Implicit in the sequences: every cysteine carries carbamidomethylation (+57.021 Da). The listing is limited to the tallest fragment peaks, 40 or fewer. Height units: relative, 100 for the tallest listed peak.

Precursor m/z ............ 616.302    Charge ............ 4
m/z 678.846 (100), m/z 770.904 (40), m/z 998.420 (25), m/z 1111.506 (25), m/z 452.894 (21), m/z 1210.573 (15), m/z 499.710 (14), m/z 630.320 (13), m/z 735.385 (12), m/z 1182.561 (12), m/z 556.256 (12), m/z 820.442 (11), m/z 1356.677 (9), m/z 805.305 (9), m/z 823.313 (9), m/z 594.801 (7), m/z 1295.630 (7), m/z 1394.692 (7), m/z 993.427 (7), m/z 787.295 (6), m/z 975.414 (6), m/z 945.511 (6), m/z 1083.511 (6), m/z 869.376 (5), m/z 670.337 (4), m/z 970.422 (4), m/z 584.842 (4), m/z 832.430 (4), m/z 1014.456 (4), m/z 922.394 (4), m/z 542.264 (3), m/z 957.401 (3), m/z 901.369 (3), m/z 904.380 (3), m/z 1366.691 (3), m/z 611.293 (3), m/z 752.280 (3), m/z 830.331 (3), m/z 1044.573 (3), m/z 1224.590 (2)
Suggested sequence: GGSTGYDNAVALPAGGRGDEEELVK
ID confidence: very likely
Modifications: none
Calculated mass: 2461.1721 Da
Explained intensity: 59%
Backbone bonds with an ion: 7 of 24
Protein match: Oxygen-evolving enhancer protein 1-1, chloroplastic (PSBO1, P23321)
Residues: 248-272
Organism: Arabidopsis thaliana
Residues whose order the peaks leave open: G1-N8, G15-K25
Annotated peaks:
678.846 y_13^2
770.904 y_15^2
452.894 y_13^3
630.320 y_12^2
735.385 y_14^2
820.442 y_16^2
1356.677 y_13
805.305 b_9-H2O
823.313 b_9
594.801 y_11^2
993.427 b_11
975.414 b_11-H2O
670.337 y_13-NH3^2
922.394 b_10
904.380 b_10-H2O
752.280 b_8

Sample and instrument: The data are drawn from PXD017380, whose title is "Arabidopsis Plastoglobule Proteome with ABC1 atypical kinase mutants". The sample material stems from Arabidopsis thaliana. Recorded for this sample: strain: Col-0; time: 2.5 weeks growth; medium: soil, 16 hour photoperiod. Protein cleavage by trypsin. Data acquired on Q Exactive.